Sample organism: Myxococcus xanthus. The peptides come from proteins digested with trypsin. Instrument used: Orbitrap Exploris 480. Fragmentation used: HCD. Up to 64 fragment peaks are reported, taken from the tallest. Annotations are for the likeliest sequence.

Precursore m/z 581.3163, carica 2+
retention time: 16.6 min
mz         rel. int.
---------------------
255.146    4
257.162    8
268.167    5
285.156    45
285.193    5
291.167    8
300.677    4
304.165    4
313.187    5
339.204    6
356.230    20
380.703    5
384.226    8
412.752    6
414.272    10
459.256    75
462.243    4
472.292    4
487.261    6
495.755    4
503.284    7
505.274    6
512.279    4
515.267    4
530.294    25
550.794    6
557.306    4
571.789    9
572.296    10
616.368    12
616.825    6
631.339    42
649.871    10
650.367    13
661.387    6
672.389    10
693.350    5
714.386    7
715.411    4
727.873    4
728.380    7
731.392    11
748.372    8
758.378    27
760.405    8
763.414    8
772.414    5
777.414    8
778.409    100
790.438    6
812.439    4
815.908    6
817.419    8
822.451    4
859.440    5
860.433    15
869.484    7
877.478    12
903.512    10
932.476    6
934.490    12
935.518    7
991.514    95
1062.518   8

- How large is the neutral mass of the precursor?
  Evaluating 2 × (m/z − 1.00728) gives 1160.618 Da.

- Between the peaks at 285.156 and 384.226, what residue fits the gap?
  Gap of 99.070 observed, consistent with residue mass 99.068 for valine (V).

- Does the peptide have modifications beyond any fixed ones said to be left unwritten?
  No.

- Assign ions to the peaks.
  y3 +GSK at 291.167, y5 +PA at 459.256, y6 +A at 530.294, y7 +T at 631.339, y8 +F at 778.409, y9 +V at 877.478, y10 +G at 934.490, y11 +G at 991.514, b4 at 285.156, b5 +V at 384.226, y6-H2O at 512.279, y8-H2O at 760.405, y8-H2O++ at 380.703, y11-H2O++ at 487.261, a4 at 257.162, a5 at 356.230, internal GVF at 304.165, internal VGGV at 313.187

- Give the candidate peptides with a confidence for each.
  - AVGGVFTAPAGSK (high)